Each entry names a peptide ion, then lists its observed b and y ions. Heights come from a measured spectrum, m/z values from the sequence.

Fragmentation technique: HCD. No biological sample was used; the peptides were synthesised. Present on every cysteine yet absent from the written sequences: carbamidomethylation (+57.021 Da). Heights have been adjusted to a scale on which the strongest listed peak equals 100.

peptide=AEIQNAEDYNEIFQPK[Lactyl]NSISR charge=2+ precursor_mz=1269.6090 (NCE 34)
[175.12,31] (y1)
[201.09,19] (b2)
[262.15,10] (y2)
[314.17,9] (b3)
[462.27,10] (y4)
[556.27,6] (b5)
[576.31,9] (y5)
[627.31,8] (b6)
[873.48,100] (y7)
[1001.54,21] (y8)
[1148.61,47] (y9)
[1261.69,17] (y10)
[1390.73,8] (y11)
[1504.78,15] (y12)
[1667.84,7] (y13)
[1782.87,9] (y14)
[1982.95,5] (y16)

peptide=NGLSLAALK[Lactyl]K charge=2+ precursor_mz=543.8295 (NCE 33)
[147.11,6] (y1)
[172.07,55] (b2)
[285.16,46] (b3)
[301.70,1] (y5^2+)
[347.23,44] (y2)
[358.24,1] (y6^2+)
[372.19,6] (b4)
[401.76,1] (y7^2+)
[460.31,22] (y3)
[485.27,1] (b5)
[531.35,31] (y4)
[556.31,1] (b6)
[602.39,56] (y5)
[627.35,1] (b7)
[715.47,30] (y6)
[740.43,1] (b8)
[802.50,100] (y7)
[915.59,9] (y8)
[972.61,5] (y9)

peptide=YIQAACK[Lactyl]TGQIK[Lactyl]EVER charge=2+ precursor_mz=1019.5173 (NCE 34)
[175.12,53] (y1)
[277.15,32] (b2)
[304.16,19] (y2)
[403.23,30] (y3)
[405.21,48] (b3)
[476.25,23] (b4)
[532.27,21] (y4)
[547.29,9] (b5)
[732.39,44] (y5)
[845.47,27] (y6)
[973.53,18] (y7)
[1030.55,90] (y8)
[1131.60,100] (y9)
[1331.72,56] (y10)

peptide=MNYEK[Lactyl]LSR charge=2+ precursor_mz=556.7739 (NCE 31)
[175.12,30] (y1)
[246.09,82] (b2)
[262.15,40] (y2)
[288.18,2] (y4^2+)
[375.24,46] (y3)
[409.15,9] (b3)
[434.23,13] (y6^2+)
[538.20,4] (b4)
[575.35,78] (y4)
[704.39,91] (y5)
[738.31,1] (b5)
[851.40,1] (b6)
[867.46,100] (y6)
[981.50,55] (y7)

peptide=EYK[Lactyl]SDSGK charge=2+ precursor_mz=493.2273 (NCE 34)
[147.11,1] (y1)
[204.13,1] (y2)
[493.23,100] (y5)
[493.23,100] (b3)
[693.34,1] (y6)

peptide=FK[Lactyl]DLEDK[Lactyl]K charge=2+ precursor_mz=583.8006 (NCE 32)
[147.11,32] (y1)
[347.23,66] (y2)
[348.19,34] (b2)
[462.26,18] (y3)
[463.22,29] (b3)
[510.27,10] (y7^2+)
[576.30,4] (b4)
[591.30,20] (y4)
[704.38,25] (y5)
[819.41,100] (y6)
[820.37,5] (b6)
[1019.53,18] (y7)

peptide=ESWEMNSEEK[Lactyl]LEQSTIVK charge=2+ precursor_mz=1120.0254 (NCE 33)
[147.11,60] (y1)
[246.18,60] (y2)
[403.16,67] (b3)
[460.31,90] (y4)
[532.20,73] (b4)
[547.34,73] (y5)
[675.40,80] (y6)
[804.45,92] (y7)
[917.53,90] (y8)
[1117.65,85] (y9)
[1246.69,82] (y10)
[1375.73,77] (y11)
[1462.76,97] (y12)
[1576.81,100] (y13)

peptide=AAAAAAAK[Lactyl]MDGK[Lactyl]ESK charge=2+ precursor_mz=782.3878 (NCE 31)
[143.08,30] (b2)
[147.11,28] (y1)
[214.12,100] (b3)
[234.14,30] (y2)
[285.16,37] (b4)
[356.19,79] (b5)
[363.19,4] (y3)
[415.22,4] (b9^2+)
[427.23,27] (b6)
[498.27,20] (b7)
[501.24,14] (b11^2+)
[563.30,10] (y4)
[569.28,7] (y9^2+)
[604.79,7] (y10^2+)
[620.32,22] (y5)
[698.38,7] (b8)
[735.35,30] (y6)
[829.42,3] (b9)
[866.39,35] (y7)
[1001.47,4] (b11)
[1066.51,16] (y8)
[1137.55,34] (y9)
[1208.58,10] (y10)
[1279.62,11] (y11)
[1350.66,8] (y12)
[1417.66,4] (b14)
[1421.69,3] (y13)

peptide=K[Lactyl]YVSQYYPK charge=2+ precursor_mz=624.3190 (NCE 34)
[147.11,42] (y1)
[244.17,100] (y2)
[364.19,30] (b2)
[407.23,26] (y3)
[463.26,17] (b3)
[570.29,10] (y4)
[698.35,4] (y5)
[785.38,38] (y6)
[884.45,58] (y7)
[1047.51,44] (y8)

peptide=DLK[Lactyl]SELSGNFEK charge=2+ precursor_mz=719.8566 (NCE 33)
[147.11,10] (y1)
[229.12,13] (b2)
[276.16,6] (y2)
[423.22,15] (b7^2+)
[423.22,15] (y3)
[429.23,55] (b3)
[516.27,3] (b4)
[537.27,6] (y4)
[594.29,24] (y5)
[605.80,5] (y10^2+)
[645.31,1] (b5)
[681.32,44] (y6)
[758.39,1] (b6)
[794.40,33] (y7)
[923.45,27] (y8)
[1010.48,100] (y9)
[1210.59,24] (y10)

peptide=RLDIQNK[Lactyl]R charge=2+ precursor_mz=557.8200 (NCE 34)
[175.12,75] (y1)
[270.19,9] (b2)
[375.24,10] (y2)
[385.22,95] (b3)
[470.76,11] (b7^2+)
[489.28,8] (y3)
[498.30,15] (b4)
[617.34,14] (y4)
[626.36,29] (b5)
[730.42,100] (y5)
[740.40,33] (b6)
[845.45,35] (y6)
[940.52,23] (b7)
[958.53,52] (y7)

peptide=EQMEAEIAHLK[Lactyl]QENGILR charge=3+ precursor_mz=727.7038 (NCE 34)
[175.12,56] (y1)
[258.11,37] (b2)
[288.20,32] (y2)
[389.15,7] (b3)
[401.29,7] (y3)
[458.31,9] (y4)
[572.35,25] (y5)
[640.36,70] (y10^2+)
[675.88,35] (y11^2+)
[701.39,25] (y6)
[732.42,33] (y12^2+)
[796.94,25] (y13^2+)
[829.45,50] (y7)
[832.46,83] (y14^2+)
[896.98,56] (y15^2+)
[962.50,61] (y16^2+)
[1029.57,100] (y8)
[1142.65,86] (y9)
[1279.71,59] (y10)
[1350.75,40] (y11)
[1463.83,4] (y12)